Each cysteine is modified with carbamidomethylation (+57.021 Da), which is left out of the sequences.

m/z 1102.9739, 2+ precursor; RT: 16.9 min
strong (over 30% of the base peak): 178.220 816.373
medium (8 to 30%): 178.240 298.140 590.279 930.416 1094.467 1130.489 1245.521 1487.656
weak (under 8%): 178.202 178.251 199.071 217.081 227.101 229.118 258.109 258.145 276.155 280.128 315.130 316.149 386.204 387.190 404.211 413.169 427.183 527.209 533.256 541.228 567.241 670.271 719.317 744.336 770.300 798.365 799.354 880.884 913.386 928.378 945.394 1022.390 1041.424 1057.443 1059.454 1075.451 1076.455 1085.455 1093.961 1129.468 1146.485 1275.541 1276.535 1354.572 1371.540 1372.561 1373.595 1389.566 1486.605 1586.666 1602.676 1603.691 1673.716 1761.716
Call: ESVESADNKDAENPEGEQEK [0.99]
Modifications: none
Chemical formula: C87H137N25O42
Theoretical neutral mass: 2203.9353 Da
Precursor mass error: -0.9 ppm
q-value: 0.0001
Neutral mass: 2203.933 Da
Stretches of unproven order: E1-S2, E19-K20
Peak identities: 816.37 y7; 590.28 y5; 1245.52 y11; 930.42 y8; 1130.49 y10; 1094.47 prec-NH3^2; 1487.66 y13; 298.14 b3-H2O; 1059.45 y9; 1373.60 y12; 1389.57 b13; 217.08 b2; 316.15 b3; 387.19 y3-NH3; 1372.56 b13-NH3; 199.07 b2-H2O; 386.20 y3-H2O; 1093.96 prec-H2O^2; 880.88 y16^2; 1603.69 y14 M+1; 798.37 y7-H2O; 1602.68 y14; 1673.72 y15; 404.21 y3; 258.15 y2-H2O; 1076.46 b10 M+1; 1057.44 b10-H2O; 945.39 y17^2; 1075.45 b10; 427.18 b4-H2O; 1276.54 b12 M+1; 913.39 y8-NH3; 258.11 EQ internal; 229.12 VE internal; 315.13 AEN internal; 1371.54 b13-H2O; 541.23 PEGEQ internal; 276.16 y2; 719.32 y6; 1275.54 b12; 533.26 y4; 1486.61 b14; 227.10 PE internal; 744.34 y13^2; 1146.49 b11; 1129.47 b11-NH3; 799.35 y7-NH3

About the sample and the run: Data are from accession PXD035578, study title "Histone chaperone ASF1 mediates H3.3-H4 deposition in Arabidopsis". The specimen is from Arabidopsis thaliana. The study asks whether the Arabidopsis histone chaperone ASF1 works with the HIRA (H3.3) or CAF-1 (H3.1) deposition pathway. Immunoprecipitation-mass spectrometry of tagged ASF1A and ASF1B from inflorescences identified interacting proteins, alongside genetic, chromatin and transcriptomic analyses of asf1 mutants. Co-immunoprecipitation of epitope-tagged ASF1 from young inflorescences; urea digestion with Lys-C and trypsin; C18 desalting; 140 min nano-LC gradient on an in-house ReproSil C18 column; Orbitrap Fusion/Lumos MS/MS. Experimental condition: strain: Col-0; method: IP-MS, 140 min gradient, Orbitrap. Cleaved with trypsin. Acquired with HCD fragmentation.